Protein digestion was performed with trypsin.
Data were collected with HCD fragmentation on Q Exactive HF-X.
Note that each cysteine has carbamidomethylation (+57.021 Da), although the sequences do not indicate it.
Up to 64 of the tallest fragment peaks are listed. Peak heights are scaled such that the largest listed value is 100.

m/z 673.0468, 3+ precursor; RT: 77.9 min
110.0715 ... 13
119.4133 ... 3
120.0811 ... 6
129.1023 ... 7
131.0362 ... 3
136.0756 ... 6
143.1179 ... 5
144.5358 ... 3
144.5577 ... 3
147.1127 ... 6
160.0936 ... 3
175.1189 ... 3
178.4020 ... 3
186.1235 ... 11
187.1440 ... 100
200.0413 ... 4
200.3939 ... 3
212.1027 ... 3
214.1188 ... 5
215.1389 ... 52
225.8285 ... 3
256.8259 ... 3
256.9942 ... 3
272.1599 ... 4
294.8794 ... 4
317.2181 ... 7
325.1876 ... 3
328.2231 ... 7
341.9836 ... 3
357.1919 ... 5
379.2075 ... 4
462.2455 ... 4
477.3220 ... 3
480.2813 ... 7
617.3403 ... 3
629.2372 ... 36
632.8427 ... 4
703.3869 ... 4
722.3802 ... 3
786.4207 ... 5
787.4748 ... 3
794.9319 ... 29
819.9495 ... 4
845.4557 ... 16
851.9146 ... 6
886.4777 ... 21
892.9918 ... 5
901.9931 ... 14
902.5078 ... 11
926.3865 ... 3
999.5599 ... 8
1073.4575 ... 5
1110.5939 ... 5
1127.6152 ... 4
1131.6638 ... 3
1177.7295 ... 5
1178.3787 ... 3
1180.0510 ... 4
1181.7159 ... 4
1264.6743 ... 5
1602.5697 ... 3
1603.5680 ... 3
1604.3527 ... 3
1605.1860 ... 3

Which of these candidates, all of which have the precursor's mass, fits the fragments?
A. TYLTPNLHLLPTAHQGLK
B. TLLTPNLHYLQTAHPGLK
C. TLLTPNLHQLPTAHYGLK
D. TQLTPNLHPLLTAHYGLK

Pick C, TLLTPNLHQLPTAHYGLK. Matched b and y ion counts: 2 for A, 10 for B, 14 for C and 5 for D.

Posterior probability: 99%
Peak assignments: [(110.0715, "imm H"), (129.1023, "y(1)-18"), (136.0756, "imm Y"), (147.1127, "y(1)"), (187.1440, "a(2)"), (212.1027, "internal-PN"), (215.1389, "b(2)"), (317.2181, "y(3)"), (325.1876, "internal-PNL"), (328.2231, "b(3)"), (379.2075, "internal-LHQ"), (462.2455, "internal-PNLH"), (480.2813, "y(4)"), (617.3403, "y(5)"), (632.8427, "y(11)(2+)"), (703.3869, "internal-PNLHQL"), (786.4207, "y(14)-17(2+)"), (794.9319, "y(14)(2+)"), (845.4557, "y(15)(2+)"), (886.4777, "y(8)"), (892.9918, "y(16)-18(2+)"), (901.9931, "y(16)(2+)"), (999.5599, "y(9)"), (1110.5939, "y(10)-17"), (1127.6152, "y(10)"), (1264.6743, "y(11)")]